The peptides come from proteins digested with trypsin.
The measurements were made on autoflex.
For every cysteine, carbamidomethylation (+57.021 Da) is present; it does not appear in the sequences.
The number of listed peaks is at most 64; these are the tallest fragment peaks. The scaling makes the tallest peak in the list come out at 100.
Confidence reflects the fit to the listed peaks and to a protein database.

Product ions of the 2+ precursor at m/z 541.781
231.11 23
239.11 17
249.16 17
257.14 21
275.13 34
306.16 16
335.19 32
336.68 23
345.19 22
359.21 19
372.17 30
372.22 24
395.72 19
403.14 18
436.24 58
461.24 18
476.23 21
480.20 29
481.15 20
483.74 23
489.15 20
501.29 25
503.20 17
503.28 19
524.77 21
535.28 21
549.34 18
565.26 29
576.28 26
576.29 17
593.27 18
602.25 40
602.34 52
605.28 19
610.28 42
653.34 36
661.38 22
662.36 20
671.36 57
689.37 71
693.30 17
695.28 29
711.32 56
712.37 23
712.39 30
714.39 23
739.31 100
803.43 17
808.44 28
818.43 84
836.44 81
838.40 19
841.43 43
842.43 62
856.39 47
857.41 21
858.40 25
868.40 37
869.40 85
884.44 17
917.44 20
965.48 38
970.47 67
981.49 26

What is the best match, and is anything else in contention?
IIHHTSFEV
Certainty: firm
Alternative assignments: nothing close

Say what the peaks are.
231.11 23 n/a
239.11 17 n/a
249.16 17 n/a
257.14 21 n/a
275.13 34 n/a
306.16 16 n/a
335.19 32 n/a
336.68 23 n/a
345.19 22 b6++
359.21 19 n/a
372.17 30 n/a
372.22 24 n/a
395.72 19 n/a
403.14 18 n/a
436.24 58 n/a
461.24 18 n/a
476.23 21 y8-H2O++
480.20 29 n/a
481.15 20 n/a
483.74 23 n/a
489.15 20 n/a
501.29 25 b4+
503.20 17 n/a
503.28 19 n/a
524.77 21 n/a
535.28 21 n/a
549.34 18 n/a
565.26 29 n/a
576.28 26 n/a
576.29 17 n/a
593.27 18 n/a
602.25 40 n/a
602.34 52 b5+
605.28 19 n/a
610.28 42 n/a
653.34 36 n/a
661.38 22 a6+
662.36 20 n/a
671.36 57 b6-H2O+
689.37 71 b6+
693.30 17 n/a
695.28 29 n/a
711.32 56 n/a
712.37 23 n/a
712.39 30 n/a
714.39 23 n/a
739.31 100 n/a
803.43 17 n/a
808.44 28 a7+
818.43 84 b7-H2O+
836.44 81 b7+
838.40 19 n/a
841.43 43 n/a
842.43 62 n/a
856.39 47 y7+
857.41 21 n/a
858.40 25 n/a
868.40 37 n/a
869.40 85 n/a
884.44 17 n/a
917.44 20 n/a
965.48 38 b8+
970.47 67 n/a
981.49 26 n/a

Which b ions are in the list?
b4, b5, b6, b7 and b8.

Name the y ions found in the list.
y7.

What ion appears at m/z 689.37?
Peak m/z 689.37 -> b6+: the first 6 residues (IIHHTS), charge 1+.

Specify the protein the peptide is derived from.
Sulfotransferase 1B1 (SULT1B1, O43704), residues 224 to 232.